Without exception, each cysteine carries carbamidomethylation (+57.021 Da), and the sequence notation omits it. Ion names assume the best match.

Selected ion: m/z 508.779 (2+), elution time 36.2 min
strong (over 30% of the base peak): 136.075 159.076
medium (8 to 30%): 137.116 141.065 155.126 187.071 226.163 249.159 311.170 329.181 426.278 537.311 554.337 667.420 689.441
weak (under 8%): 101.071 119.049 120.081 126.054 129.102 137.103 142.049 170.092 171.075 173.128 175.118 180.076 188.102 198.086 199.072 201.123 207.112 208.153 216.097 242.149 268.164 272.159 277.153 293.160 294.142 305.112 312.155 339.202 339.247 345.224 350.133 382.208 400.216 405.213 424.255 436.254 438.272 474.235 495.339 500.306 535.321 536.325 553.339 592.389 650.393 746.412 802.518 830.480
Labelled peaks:
- immonium Y, 136.075
- a(2), 159.076
- y(6), 667.420
- y(5), 554.337
- b(2), 187.071
- y(2), 226.163
- internal-YL-CO, 249.159
- internal-LQS-H2O, 311.170
- y(1), 155.126
- y(4), 426.278
- y(5)-NH3, 537.311
- y(1)-H2O, 137.116
- internal-LQS, 329.181
- internal-QS-H2O, 198.086
- immonium Q, 101.071
- internal-LQ, 242.149
- internal-SL-CO, 173.128
- y(7), 830.480
- y(3), 339.247
- internal-QS, 216.097
- y(5)-H2O, 536.325
- internal-SL, 201.123
- b(3), 350.133
- internal-YL, 277.153
- internal-QSLA, 400.216
- y(2)-H2O, 208.153
- internal-YLQ, 405.213
- internal-QS-CO, 188.102
- internal-SLA, 272.159
- y(6)-NH3, 650.393
Putative IDs:
1) DAYLQSLAK(+8) | secure
PTMs: a heavy SILAC label on K9; Formula: C39[13C]6H73N9[15N]2O15; Matched intensity: 76%; Backbone bonds with an ion: 7 of 8; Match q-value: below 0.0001; From protein: Surfeit locus protein 6 (SURF6, O75683); Position in protein: 8-16; Organism: Homo sapiens; Stretches of unproven order: D1-A2

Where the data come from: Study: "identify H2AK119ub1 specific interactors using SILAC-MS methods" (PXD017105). Taxon: Homo sapiens. Recorded for this sample: strain: HEK293T; material: nuclear extract pull-down; extract: mononucleosome pull-down, in-gel digest; bait: H2AK119ub1 mononucleosome and unmodified H2A mononucleosome mixed. The peptides come from proteins digested with trypsin. The mass spectrometer used was Q Exactive, with HCD as the fragmentation method.